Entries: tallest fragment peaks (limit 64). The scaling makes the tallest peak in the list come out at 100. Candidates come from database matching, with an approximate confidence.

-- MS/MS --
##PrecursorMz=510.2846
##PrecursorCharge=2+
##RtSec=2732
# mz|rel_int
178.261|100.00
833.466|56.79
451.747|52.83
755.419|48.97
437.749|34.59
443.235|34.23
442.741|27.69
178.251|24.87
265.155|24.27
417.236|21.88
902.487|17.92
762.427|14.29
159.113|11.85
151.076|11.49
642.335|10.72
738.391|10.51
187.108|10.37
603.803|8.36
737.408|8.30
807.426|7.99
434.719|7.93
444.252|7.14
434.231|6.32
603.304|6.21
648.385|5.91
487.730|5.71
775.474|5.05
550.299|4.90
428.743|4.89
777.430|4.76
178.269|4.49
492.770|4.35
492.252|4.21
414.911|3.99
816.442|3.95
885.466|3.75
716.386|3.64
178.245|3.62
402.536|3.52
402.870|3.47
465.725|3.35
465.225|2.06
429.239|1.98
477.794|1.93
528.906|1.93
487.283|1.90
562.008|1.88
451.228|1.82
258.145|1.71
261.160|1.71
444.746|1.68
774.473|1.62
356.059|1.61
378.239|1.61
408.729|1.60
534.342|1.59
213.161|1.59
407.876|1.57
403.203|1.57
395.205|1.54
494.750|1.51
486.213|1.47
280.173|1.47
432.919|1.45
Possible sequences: {"SVANNRLFV": "high"}
Modifications: none
Matched intensity: 55%
Bonds covered: 7 of 8
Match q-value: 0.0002
Precursor neutral mass: 1018.555 Da
Residues whose order the peaks leave open: S1-V2
Identified fragments:
  833.466 y7
  451.747 b8^2
  755.419 b7
  443.235 b8-NH3^2
  442.741 b8-H2O^2
  265.155 y2
  417.236 y7^2
  902.487 b8
  762.427 y6
  159.113 a2
  642.335 b6
  738.391 b7-NH3
  187.108 b2
  737.408 b7-H2O
  648.385 y5
  816.442 y7-NH3
  885.466 b8-NH3
  258.145 b3
  261.160 int. LF
  378.239 y3
  534.342 y4

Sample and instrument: The sample is from Homo sapiens. Sample details: material: brain tumor tissue; clinical group: medulloblastoma; extract: HLA class I immunoprecipitation (W6/32). Protease treatment was omitted before the peptides were measured. Fragmentation by CID; spectra measured on Orbitrap Fusion Lumos.